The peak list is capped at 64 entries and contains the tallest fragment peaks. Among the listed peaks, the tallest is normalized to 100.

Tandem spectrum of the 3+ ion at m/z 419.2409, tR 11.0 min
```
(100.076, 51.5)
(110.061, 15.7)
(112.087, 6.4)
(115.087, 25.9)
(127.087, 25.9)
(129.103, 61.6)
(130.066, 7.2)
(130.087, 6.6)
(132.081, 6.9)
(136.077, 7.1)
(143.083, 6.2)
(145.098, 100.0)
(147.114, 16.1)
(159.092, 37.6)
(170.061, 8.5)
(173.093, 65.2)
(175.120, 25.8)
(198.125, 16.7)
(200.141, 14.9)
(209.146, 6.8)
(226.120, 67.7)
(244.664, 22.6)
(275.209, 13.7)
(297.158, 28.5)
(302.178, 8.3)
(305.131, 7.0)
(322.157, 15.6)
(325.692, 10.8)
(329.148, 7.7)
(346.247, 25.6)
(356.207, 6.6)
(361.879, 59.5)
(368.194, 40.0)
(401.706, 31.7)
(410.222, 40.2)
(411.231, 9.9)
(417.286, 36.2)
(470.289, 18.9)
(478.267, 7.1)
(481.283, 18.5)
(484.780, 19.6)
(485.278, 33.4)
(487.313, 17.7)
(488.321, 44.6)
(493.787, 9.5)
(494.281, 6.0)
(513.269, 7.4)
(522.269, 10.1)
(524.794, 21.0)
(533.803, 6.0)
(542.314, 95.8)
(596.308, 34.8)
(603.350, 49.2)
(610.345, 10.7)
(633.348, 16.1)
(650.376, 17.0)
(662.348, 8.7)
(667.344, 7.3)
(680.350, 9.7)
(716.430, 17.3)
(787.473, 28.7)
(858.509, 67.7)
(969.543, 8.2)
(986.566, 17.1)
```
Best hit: ATPQAALDAAAKK (0.99)
Modified residues: none; Chemical formula: C54H94N16O18; Calculated mass: 1254.6932 Da; Precursor mass error: +6.1 ppm; Matched intensity: 70%; Protein's organism: Acididesulfobacillus acetoxydans; Stretches of unproven order: A1-T2
Peak labels: 115.087 is internal AA-CO; 129.103 is y1-H2O; 130.087 is y1-NH3; 143.083 is internal AA; 145.098 is a2; 147.114 is y1; 173.093 is b2; 198.125 is internal PQ-CO; 200.141 is internal AK; 209.146 is y4²⁺; 226.120 is internal PQ; 244.664 is y5²⁺; 275.209 is y2; 297.158 is internal PQA; 302.178 is y6²⁺; 329.148 is internal DAAA; 346.247 is y3; 361.879 is y11³⁺; 368.194 is internal PQAA; 417.286 is y4; 481.283 is internal PQAAL; 484.780 is y10-H2O²⁺; 485.278 is y10-NH3²⁺; 488.321 is y5; 493.787 is y10²⁺; 522.269 is b6-H2O; 533.803 is y11-NH3²⁺; 542.314 is y11²⁺; 596.308 is internal PQAALD; 603.350 is y6; 716.430 is y7; 787.473 is y8; 858.509 is y9; 969.543 is y10-NH3; 986.566 is y10

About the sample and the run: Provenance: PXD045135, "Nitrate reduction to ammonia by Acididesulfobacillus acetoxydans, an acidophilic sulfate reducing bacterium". The specimen is from Acididesulfobacillus acetoxydans. Sample conditions: strain: DSM 29876; material: cells; medium: anoxic basal medium with glycerol and yeast extract; time: mid-exponential phase; treatment: nitrate as electron acceptor (20 mM nitrate). Proteolysis: trypsin. Measured on Orbitrap Exploris 480 (HCD).